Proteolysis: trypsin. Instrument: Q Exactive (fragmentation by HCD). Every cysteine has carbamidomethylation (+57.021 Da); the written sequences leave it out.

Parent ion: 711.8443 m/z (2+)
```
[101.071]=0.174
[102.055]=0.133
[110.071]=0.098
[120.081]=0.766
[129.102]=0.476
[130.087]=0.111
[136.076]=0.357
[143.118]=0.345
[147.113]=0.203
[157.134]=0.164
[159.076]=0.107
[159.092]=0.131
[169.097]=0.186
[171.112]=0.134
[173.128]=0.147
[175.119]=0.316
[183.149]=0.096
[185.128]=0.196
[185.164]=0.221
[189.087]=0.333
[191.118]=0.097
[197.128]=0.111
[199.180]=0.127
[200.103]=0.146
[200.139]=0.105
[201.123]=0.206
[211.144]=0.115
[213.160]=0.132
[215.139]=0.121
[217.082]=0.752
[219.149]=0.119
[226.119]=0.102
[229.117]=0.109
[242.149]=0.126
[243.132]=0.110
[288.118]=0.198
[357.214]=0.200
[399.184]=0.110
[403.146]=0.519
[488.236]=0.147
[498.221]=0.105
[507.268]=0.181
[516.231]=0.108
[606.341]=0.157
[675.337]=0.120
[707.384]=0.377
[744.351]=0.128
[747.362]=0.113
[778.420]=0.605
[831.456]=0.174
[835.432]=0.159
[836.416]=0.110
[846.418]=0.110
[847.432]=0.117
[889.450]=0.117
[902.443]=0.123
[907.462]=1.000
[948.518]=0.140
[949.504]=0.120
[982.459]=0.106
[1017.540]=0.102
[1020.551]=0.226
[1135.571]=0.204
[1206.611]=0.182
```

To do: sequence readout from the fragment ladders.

The precursor sits at m/z 711.8443 with charge 2+, so the neutral mass is 1421.674 Da.

The y series is read from the C-terminus and starts from water plus a proton (19.018):
y1 175.119: +156.101 = R
y? 507.268: +332.149 = a gap, left open
y? 606.341: +99.073 = V
y? 707.384: +101.043 = T
y? 778.420: +71.036 = A
y? 907.462: +129.042 = E
y? 1020.551: +113.089 = L/I
y? 1135.571: +115.020 = D
y? 1206.611: +71.040 = A
Last y ion to MH+: 216.07 = possibly D + T, or E + S

b series, N-terminal residue first, counted from a proton (1.007):
b2 217.082: +216.075 = possibly D + T, or E + S
b3 288.118: +71.036 = A
b4 403.146: +115.028 = D
b5 516.231: +113.085 = L/I

So far the sequence reads [216.075 Da]ADLEATV[332.149 Da]R, with masses in place of the unread parts. L = Leu or Ile.

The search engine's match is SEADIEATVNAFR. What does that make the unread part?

216.075: SE, 216.075 by calculation
332.149: NAF, 332.148 by calculation
Whole peptide: calculated 1421.679 Da, measured 1421.674.

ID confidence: 0.99
Assignments: {"102.055": "immonium E", "120.081": "immonium F", "173.128": "internal TV-CO", "175.119": "y1", "189.087": "a2", "201.123": "internal TV", "215.139": "internal IE-CO", "217.082": "b2", "229.117": "internal DI", "243.132": "internal IE", "288.118": "b3", "403.146": "b4", "488.236": "a5", "498.221": "b5-H2O", "507.268": "y4", "516.231": "b5", "606.341": "y5", "707.384": "y6", "778.420": "y7", "889.450": "y8-H2O", "907.462": "y8", "1020.551": "y9", "1135.571": "y10", "1206.611": "y11"}